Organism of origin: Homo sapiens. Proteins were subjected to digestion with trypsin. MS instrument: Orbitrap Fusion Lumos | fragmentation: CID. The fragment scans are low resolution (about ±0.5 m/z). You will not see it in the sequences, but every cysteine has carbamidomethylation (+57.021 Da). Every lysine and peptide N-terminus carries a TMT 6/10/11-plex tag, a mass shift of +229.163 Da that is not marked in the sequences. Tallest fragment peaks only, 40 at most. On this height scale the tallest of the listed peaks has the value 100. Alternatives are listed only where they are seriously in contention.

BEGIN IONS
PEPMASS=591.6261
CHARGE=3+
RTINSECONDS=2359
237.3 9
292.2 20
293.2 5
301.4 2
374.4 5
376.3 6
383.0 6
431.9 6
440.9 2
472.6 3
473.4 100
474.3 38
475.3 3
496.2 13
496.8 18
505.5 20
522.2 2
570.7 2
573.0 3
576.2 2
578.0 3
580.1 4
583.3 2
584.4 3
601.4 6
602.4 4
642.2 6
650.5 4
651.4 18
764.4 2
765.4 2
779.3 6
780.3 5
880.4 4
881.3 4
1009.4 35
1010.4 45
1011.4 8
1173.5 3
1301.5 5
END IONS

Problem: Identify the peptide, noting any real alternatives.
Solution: {"CEMETEYQPK": "almost certain, 99%"}

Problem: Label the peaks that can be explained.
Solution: y1 376.3, y2 473.4, y2 2+ 237.3, y3 601.4, y3 2+ 301.4, y4 764.4, y4 2+ 383.0, b4 779.3, b5 880.4, b5 2+ 440.9, b6 1009.4, b6 2+ 505.5, y3-H2O 583.3, y3-NH3 584.4, y3-H2O 2+ 292.2, b5-H2O 2+ 431.9, b6-H2O 2+ 496.2, b7-H2O 2+ 578.0, y2 isotope 474.3